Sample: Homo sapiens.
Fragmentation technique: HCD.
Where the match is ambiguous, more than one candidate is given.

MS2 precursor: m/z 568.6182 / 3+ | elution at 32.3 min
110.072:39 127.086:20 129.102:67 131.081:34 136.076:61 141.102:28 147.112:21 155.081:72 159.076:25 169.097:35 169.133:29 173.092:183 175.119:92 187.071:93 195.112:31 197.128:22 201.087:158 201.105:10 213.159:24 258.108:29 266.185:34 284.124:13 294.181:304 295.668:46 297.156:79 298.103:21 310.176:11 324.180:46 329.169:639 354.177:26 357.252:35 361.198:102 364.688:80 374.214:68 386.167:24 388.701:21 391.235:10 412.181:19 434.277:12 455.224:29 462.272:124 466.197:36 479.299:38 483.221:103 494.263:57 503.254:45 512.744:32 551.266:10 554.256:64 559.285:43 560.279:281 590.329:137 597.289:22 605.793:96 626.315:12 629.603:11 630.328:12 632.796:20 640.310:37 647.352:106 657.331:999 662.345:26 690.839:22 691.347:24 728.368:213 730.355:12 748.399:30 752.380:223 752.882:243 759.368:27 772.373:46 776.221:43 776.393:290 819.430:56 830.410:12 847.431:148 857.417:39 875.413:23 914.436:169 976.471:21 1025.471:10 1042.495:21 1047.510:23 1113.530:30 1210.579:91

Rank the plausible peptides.
AEPPVPAQGEAPGEQAR
How sure: 99%

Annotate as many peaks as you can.
127.086 -> internal-PG-CO; 141.102 -> internal-PA-CO; 155.081 -> internal-PG; 159.076 -> internal-GE-CO; 169.097 -> internal-PA; 169.133 -> internal-PV-CO; 173.092 -> a(2); 175.119 -> y(1); 187.071 -> internal-GE; 195.112 -> internal-PP; 197.128 -> internal-PV; 201.087 -> b(2); 258.108 -> internal-EQ; 284.124 -> internal-PGE; 294.181 -> internal-PPV; 297.156 -> internal-PAQ; 329.169 -> y(6) 2+; 354.177 -> internal-PAQG; 364.688 -> y(7) 2+; 374.214 -> y(3); 386.167 -> internal-AQGE; 391.235 -> internal-PPVP; 412.181 -> internal-PGEQ; 462.272 -> internal-PPVPA; 483.221 -> internal-PAQGE; 494.263 -> b(5); 503.254 -> y(4); 512.744 -> y(10)-H2O 2+; 554.256 -> internal-PAQGEA; 560.279 -> y(5); 590.329 -> internal-PPVPAQ; 605.793 -> y(12) 2+; 640.310 -> y(6)-NH3; 657.331 -> y(6); 662.345 -> b(7); 728.368 -> y(7); 752.380 -> y(15) 2+; 752.882 -> y(15) 2+ isotope; 830.410 -> b(9)-NH3; 847.431 -> b(9); 857.417 -> y(8); 914.436 -> y(9); 976.471 -> b(10); 1025.471 -> y(10)-NH3; 1042.495 -> y(10); 1047.510 -> b(11); 1113.530 -> y(11); 1210.579 -> y(12)

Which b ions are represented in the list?
b2, b5, b7, b9, b10 and b11.